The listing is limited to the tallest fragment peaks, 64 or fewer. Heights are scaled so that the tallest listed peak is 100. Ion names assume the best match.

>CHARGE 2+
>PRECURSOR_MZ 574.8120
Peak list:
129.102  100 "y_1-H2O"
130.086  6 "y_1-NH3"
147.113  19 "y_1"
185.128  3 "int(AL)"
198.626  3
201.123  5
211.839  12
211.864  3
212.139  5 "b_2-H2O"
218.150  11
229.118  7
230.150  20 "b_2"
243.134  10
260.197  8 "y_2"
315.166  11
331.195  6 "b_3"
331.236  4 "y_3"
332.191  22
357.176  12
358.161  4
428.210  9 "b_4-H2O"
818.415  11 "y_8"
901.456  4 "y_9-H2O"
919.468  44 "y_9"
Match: TKTDTEAAALK
Reliability: confident
Elemental formula: C48H85N13O19
Mass error: +0.9 ppm
Matched intensity: 71%
Cleavages seen: 5 of 10
Source protein: DNA polymerase III PolC-type (polC, P13267)
Residues: 132-142
Order not fixed by the main ion series: T1-K2, D4-A8

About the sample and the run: The analysed material came from Bacillus subtilis subsp. subtilis str. 168. Experimental condition: strain: 168. Peptides were generated by digestion with trypsin. Spectrometer: Q Exactive.